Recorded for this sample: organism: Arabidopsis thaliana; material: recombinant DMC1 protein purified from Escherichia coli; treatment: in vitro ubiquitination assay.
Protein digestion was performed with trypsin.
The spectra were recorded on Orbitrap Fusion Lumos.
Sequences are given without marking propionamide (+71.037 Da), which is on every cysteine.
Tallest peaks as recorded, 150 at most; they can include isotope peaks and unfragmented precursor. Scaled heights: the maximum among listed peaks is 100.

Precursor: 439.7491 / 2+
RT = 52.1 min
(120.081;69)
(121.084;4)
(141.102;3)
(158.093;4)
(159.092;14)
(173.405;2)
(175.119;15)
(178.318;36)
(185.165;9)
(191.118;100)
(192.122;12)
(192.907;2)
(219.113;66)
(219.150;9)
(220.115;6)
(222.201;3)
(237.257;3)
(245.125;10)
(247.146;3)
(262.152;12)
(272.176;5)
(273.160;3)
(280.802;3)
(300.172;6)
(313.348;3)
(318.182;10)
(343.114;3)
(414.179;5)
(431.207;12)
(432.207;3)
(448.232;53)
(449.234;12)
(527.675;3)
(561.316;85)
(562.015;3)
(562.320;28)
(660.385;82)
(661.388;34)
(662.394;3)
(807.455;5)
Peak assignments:
191.118  a2
561.316  y4
660.385  y5
120.081  immonium F
219.113  b2
448.232  y3
661.388  y5 iso1
562.320  y4 iso1
175.119  y1
159.092  immonium W
192.122  a2 iso1
449.234  y3 iso1
431.207  y3-NH3
262.152  y2
245.125  y2-NH3
318.182  b3
219.150  internal FV-CO
220.115  b2 iso1
300.172  b3-H2O
807.455  y6
121.084  immonium F iso1
158.093  y1-NH3
247.146  internal FV
662.394  y5 iso2
432.207  y3-NH3 iso1
Peptide matches:
1) AFVLWSR (confidence 0.99)
PTMs: none
Chemical formula: C43H63N11O9
Calculated mass: 877.4810 Da
Intensity explained: 88%
Bonds covered: 6 of 6
Residues whose order the peaks leave open: none